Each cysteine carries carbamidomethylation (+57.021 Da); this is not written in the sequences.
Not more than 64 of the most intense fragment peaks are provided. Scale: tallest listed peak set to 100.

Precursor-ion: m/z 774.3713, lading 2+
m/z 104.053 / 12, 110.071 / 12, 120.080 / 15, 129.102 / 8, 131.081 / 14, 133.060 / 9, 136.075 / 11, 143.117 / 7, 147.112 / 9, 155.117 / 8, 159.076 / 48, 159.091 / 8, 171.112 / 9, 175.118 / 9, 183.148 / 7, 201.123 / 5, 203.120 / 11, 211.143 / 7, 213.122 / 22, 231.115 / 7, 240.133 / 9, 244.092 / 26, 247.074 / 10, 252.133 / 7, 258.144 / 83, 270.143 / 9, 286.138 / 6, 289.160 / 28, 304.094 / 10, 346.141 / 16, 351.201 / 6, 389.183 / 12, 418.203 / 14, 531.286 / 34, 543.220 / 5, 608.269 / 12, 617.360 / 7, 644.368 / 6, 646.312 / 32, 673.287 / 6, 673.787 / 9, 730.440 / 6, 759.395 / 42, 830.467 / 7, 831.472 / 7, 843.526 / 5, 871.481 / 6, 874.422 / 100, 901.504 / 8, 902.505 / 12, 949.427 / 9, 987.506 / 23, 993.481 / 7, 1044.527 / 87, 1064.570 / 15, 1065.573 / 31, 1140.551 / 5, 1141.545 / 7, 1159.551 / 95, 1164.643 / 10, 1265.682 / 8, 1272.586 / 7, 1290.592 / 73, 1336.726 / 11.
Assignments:
y1 +R	175.118
y3 +GG	289.160
y4 +E	418.203
y5 +I	531.286
y6 +D	646.312
y7 +L	759.395
y8 +D	874.422
y9 +I	987.506
y10 +G	1044.527
y11 +D	1159.551
y12 +M	1290.592
b2 +SA	159.076
b3 +V	258.144
b4 +M	389.183
y11-H2O	1141.545
y12-H2O	1272.586
b3-H2O	240.133
b6-H2O	543.220
a2	131.081
internal AV-CO	143.117
internal AV	171.112
internal VM-CO	203.120
internal VM	231.115
internal EGG	244.092
internal MD	247.074
internal DGI	286.138
internal MDG	304.094
internal VMD	346.141
Imm-M	104.053
Best candidate: SAVMDGIDLDIEGGR
ID confidence: 0.99
Modified residues: none
Formula: C63H106N18O25S
Calculated mass: 1546.7297 Da
Error: -1.1 ppm
Cleavages seen: 12 of 14
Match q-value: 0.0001
Protein: chitinase (LOC116307000, A0A6P8J0J2)
Location: 167-181
Precursor neutral mass: 1546.728 Da
Order not fixed by the main ion series: S1-A2

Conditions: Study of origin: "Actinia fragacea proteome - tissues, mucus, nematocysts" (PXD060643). The sample was prepared from Actinia fragacea. Recorded for this sample: extract: SDT buffer protein extract, trypsin digest. Protein cleavage by trypsin. Tandem mass spectra were obtained on Q Exactive HF by means of HCD fragmentation.